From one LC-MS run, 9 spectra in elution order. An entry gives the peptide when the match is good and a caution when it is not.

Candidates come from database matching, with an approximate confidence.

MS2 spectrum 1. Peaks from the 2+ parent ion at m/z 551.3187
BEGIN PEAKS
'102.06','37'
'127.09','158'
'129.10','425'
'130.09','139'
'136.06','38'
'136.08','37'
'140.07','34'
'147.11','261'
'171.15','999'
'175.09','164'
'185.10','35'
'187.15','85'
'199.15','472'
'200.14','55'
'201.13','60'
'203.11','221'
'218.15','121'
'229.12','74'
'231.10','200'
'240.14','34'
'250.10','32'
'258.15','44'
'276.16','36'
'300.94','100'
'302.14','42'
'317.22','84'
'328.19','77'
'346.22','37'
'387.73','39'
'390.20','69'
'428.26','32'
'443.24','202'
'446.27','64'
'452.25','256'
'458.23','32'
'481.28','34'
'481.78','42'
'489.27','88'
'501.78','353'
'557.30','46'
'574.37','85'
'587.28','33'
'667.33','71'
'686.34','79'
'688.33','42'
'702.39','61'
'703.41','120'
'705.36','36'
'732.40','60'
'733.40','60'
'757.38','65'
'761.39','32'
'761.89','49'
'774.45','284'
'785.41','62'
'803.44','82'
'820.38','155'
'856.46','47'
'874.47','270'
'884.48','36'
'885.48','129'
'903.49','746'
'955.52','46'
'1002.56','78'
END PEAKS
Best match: VVEAEKEVAK (prob. 0.99)
Formula: C48H84N12O17
Mass error: +13.7 ppm
Matched intensity: 67%
Peak annotations:
- imm. E, 102.06
- y1-H2O, 129.10
- y1-NH3, 130.09
- y1, 147.11
- a2, 171.15
- b2, 199.15
- y2-H2O, 200.14
- y2-NH3, 201.13
- y2, 218.15
- int VE, 229.12
- int EK-H2O, 240.14
- int EK, 258.15
- y3, 317.22
- b3, 328.19
- y7²⁺, 387.73
- y4-H2O, 428.26
- y8-H2O²⁺, 443.24
- y4, 446.27
- y8²⁺, 452.25
- int EAEK, 458.23
- y9²⁺, 501.78
- y5, 574.37
- y6, 703.41
- y7, 774.45
- b7, 785.41
- b8, 884.48
- y8-H2O, 885.48
- y8, 903.49
- b9, 955.52
- y9, 1002.56

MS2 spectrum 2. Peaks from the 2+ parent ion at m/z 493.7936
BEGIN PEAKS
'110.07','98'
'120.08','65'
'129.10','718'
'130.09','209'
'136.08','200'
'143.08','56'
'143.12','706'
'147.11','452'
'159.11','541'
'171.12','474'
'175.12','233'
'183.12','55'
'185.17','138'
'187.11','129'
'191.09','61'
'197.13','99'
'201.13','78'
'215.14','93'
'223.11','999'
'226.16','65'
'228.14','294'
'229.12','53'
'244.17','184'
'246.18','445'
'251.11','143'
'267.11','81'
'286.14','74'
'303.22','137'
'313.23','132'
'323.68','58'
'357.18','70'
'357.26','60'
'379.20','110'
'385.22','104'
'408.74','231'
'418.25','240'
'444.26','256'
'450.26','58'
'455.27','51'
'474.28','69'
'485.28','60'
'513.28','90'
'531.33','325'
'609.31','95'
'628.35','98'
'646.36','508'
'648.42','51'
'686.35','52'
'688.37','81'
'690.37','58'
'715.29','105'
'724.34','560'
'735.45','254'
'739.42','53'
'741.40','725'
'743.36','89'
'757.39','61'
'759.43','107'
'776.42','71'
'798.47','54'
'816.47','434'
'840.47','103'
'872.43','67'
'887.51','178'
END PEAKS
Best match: VAGIDIN[Deamidated]RK (prob. 0.99)
Formula: C42H75N13O14
Mass error: +17.2 ppm
Matched intensity: 46%
Protein's organism: Carnobacterium divergens
Peak annotations:
- y1-H2O, 129.10
- y1-NH3, 130.09
- a2, 143.12
- y1, 147.11
- b2, 171.12
- b3, 228.14
- int GID, 286.14
- y2, 303.22
- y5²⁺, 323.68
- int AGID, 357.18
- int IN[Deamidated]R, 385.22
- y7²⁺, 408.74
- y3, 418.25
- y8²⁺, 444.26
- precursor-NH3²⁺, 485.28
- y4, 531.33
- y5-H2O, 628.35
- y5, 646.36
- y7-H2O, 798.47
- y7, 816.47
- b8, 840.47
- y8, 887.51

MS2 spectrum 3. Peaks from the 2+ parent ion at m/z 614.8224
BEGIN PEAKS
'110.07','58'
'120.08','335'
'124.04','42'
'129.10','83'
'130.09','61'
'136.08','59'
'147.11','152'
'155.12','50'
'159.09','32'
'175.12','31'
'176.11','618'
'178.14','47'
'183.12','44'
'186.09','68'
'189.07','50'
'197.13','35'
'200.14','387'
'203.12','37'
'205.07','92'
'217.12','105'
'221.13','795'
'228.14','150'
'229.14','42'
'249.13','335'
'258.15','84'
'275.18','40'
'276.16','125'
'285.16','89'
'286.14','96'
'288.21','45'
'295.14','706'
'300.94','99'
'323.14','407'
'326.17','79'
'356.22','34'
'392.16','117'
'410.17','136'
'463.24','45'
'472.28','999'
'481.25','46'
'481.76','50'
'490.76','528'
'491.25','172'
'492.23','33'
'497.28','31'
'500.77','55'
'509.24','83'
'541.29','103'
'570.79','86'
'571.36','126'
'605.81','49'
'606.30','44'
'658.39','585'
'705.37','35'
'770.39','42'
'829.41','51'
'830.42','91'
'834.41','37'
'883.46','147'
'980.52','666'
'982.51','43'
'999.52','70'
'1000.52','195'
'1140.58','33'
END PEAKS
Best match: FTPN[Ammonia-loss]GASVPVEK (prob. 0.70)
Peak annotations:
- imm. F, 120.08
- y1-H2O, 129.10
- y1-NH3, 130.09
- y1, 147.11
- int VP, 197.13
- a2, 221.13
- b2, 249.13
- y2-H2O, 258.15
- y2, 276.16
- int PN[Ammonia-loss]GA, 323.14
- int PVE, 326.17
- int PN[Ammonia-loss]GAS, 410.17
- y4, 472.28
- y10-H2O²⁺, 481.76
- y10²⁺, 490.76
- int PN[Ammonia-loss]GASV, 509.24
- y11²⁺, 541.29
- precursor-H2O²⁺, 605.81
- precursor-NH3²⁺, 606.30
- y6, 658.39
- y9, 883.46
- y10, 980.52

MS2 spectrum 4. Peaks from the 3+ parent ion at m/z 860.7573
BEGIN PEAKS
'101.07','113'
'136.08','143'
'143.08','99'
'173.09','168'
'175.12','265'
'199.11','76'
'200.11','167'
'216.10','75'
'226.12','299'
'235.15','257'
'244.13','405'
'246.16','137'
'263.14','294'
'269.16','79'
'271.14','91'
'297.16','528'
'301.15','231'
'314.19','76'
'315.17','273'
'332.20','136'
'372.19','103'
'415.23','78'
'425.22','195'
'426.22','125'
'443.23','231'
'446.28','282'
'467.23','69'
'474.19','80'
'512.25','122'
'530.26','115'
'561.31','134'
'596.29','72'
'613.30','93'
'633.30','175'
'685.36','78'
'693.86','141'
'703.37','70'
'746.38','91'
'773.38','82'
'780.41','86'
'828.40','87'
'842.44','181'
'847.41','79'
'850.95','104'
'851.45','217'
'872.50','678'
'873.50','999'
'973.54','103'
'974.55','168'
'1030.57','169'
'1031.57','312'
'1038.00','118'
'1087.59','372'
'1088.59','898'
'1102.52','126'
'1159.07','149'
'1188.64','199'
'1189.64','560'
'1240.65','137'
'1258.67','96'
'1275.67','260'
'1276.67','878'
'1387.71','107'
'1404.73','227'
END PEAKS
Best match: VYIEGNDEGKEEKDNILPEMEK with an M+1 precursor (prob. 0.60)
Peak annotations:
- imm. Y, 136.08
- a2, 235.15
- b2, 263.14
- y5, 633.30
- y7-NH3, 842.44
- y18²⁺, 1038.00
- y19²⁺, 1102.52
- y20²⁺, 1159.07

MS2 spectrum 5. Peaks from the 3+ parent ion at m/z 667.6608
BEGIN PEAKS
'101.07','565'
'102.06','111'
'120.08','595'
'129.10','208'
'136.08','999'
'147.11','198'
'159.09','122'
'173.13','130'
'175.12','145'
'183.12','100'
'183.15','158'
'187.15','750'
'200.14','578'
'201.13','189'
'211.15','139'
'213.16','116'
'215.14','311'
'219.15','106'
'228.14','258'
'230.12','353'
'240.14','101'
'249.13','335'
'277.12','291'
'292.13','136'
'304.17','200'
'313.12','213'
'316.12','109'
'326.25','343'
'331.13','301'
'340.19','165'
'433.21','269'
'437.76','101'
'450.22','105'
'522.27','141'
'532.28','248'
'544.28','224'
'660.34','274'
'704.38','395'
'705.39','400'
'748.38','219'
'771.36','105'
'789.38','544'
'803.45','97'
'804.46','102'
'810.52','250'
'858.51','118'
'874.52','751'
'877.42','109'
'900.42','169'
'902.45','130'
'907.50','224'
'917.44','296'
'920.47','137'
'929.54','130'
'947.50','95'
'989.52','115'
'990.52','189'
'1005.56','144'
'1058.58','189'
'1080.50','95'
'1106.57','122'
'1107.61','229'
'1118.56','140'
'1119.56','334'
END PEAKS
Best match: EKEWFSLYQEQVEER with an M+1 precursor (prob. 0.99)
Formula: C90H130N22O30
Matched intensity: 33%
Peak annotations:
- imm. Q, 101.07
- a1, 102.06
- imm. F, 120.08
- imm. Y, 136.08
- imm. W, 159.09
- y1, 175.12
- b2-H2O, 240.14
- y2, 304.17
- y3, 433.21
- y7-H2O²⁺, 450.22
- y4, 532.28
- y5, 660.34
- y6, 789.38
- y7-NH3, 900.42
- b7-H2O, 902.45
- y7, 917.44
- b7, 920.47
- y8, 1080.50

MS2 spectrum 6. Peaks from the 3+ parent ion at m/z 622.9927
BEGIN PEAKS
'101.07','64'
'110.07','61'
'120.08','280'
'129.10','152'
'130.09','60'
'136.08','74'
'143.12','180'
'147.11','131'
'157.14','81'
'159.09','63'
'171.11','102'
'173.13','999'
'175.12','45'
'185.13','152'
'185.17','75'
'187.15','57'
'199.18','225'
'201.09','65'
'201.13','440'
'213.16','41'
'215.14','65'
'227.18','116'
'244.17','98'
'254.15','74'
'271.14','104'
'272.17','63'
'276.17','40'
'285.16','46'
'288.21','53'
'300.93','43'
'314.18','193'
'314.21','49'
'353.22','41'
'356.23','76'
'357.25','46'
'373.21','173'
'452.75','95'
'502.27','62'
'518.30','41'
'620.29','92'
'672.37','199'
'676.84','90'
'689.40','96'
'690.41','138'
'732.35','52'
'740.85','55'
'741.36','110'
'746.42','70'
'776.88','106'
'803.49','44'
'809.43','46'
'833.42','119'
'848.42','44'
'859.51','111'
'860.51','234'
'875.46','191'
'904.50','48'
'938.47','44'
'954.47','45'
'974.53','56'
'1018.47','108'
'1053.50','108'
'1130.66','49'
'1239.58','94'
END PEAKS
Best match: TVLAELWDEHPTTPEK with an M+1 precursor (prob. 0.99)
Formula: C84H128N20O28
Matched intensity: 51%
Peak annotations:
- imm. H, 110.07
- y1-H2O, 129.10
- y1-NH3, 130.09
- y1, 147.11
- int LA-CO, 157.14
- imm. W, 159.09
- a2, 173.13
- int LA, 185.13
- int VL-CO, 185.17
- b2, 201.13
- int VL, 213.16
- int LAE, 314.18
- b3, 314.21
- y3, 373.21
- y10²⁺, 620.29
- y6, 672.37
- y11²⁺, 676.84
- y12-H2O²⁺, 732.35
- y12²⁺, 741.36
- y13²⁺, 776.88
- y14²⁺, 833.42
- y8, 938.47
- y9, 1053.50
- y10, 1239.58

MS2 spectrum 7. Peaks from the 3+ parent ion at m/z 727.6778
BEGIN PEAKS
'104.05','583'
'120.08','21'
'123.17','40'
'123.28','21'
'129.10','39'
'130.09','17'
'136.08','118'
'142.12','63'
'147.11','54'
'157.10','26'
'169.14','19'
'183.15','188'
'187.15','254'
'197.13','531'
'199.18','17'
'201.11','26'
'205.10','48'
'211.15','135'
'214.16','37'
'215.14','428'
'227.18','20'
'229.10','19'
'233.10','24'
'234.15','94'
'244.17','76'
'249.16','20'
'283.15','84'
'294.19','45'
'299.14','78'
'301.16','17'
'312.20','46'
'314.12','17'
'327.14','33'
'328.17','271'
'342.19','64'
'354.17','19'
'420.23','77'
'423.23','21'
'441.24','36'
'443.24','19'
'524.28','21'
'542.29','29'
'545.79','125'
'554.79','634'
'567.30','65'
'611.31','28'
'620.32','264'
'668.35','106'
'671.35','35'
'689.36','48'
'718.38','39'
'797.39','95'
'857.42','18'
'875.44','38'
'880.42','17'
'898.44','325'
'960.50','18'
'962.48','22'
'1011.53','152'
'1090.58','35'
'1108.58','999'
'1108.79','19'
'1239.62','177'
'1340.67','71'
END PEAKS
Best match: not identified

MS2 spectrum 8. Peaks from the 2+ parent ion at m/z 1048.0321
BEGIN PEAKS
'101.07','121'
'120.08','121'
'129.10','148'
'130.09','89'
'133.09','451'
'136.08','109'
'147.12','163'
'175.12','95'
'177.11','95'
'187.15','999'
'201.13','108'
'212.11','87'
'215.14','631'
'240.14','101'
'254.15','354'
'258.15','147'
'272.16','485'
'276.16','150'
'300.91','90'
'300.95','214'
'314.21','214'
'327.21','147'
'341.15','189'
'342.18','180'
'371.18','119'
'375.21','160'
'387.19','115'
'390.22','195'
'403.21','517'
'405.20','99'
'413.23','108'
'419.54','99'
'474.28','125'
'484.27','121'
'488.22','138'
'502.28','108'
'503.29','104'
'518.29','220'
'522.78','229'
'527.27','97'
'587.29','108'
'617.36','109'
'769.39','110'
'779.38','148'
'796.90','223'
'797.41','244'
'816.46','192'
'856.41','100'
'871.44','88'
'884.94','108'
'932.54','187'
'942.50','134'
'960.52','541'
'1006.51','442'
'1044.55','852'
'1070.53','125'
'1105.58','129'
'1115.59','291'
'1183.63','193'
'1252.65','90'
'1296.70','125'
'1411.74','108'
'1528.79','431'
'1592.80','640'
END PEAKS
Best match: ASIMVPNEFVGAVM[Oxidation]EISQR with an M+1 precursor (prob. 0.99)
Formula: C90H148N24O29S2
Matched intensity: 39%
Protein's organism: Carnobacterium divergens
Peak annotations:
- imm. Q, 101.07
- imm. F, 120.08
- y1, 175.12
- b3-H2O, 254.15
- b3, 272.16
- int VGAV, 327.21
- int PNE, 341.15
- a4, 375.21
- y3, 390.22
- b4, 403.21
- a5, 474.28
- b5-H2O, 484.27
- int PNEF, 488.22
- b5, 502.28
- y4, 503.29
- int PNEFV, 587.29
- y6, 779.38
- y14²⁺, 796.90
- y14²⁺+i, 797.41
- y9, 1006.51
- y10, 1105.58
- y11, 1252.65
- y14-CH4SO, 1528.79
- y14, 1592.80

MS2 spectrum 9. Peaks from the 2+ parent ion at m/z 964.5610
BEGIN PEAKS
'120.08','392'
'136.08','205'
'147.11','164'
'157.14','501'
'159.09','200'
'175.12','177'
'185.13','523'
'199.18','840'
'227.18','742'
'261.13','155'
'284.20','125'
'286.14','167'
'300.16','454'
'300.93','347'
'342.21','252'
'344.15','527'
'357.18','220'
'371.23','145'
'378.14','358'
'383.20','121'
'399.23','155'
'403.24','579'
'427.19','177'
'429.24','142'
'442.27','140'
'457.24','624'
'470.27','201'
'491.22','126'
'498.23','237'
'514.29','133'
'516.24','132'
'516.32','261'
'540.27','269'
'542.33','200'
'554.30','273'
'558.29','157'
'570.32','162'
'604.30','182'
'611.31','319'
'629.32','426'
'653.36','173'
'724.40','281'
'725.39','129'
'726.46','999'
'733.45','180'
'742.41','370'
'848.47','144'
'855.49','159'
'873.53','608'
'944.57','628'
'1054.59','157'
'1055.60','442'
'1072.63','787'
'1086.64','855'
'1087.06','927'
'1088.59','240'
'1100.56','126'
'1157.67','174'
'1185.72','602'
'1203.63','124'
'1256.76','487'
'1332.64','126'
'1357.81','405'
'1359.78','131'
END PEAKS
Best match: ILDDLTAIQAFPLIGGAAK with an M+1 precursor (prob. 0.99)
Formula: C89H147N21O26
Matched intensity: 58%
Protein's organism: Carnobacterium divergens
Peak annotations:
- imm. F, 120.08
- y1, 147.11
- int AI-CO, 157.14
- int AI, 185.13
- a2, 199.18
- b2, 227.18
- int LIG, 284.20
- b3, 342.21
- int LDD, 344.15
- y5, 403.24
- a4, 429.24
- b4, 457.24
- y6, 516.32
- a5, 542.33
- b5, 570.32
- b6-H2O, 653.36
- b7-H2O, 724.40
- y8, 726.46
- b7, 742.41
- b8, 855.49
- y9, 873.53
- y10, 944.57
- b10, 1054.59
- y11-NH3, 1055.60
- y11, 1072.63
- y12, 1185.72
- y13, 1256.76
- y14, 1357.81

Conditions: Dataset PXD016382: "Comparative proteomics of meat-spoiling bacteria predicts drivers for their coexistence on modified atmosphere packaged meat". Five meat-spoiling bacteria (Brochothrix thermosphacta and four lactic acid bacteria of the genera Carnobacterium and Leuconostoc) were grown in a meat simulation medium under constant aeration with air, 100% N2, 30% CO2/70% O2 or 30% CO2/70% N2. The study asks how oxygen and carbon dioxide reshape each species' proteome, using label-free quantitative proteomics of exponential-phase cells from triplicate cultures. The sample: material: bacterial cells; medium: meat simulation medium; time: exponential growth phase. The digesting enzyme was trypsin. Acquisition: HCD on Q Exactive HF-X.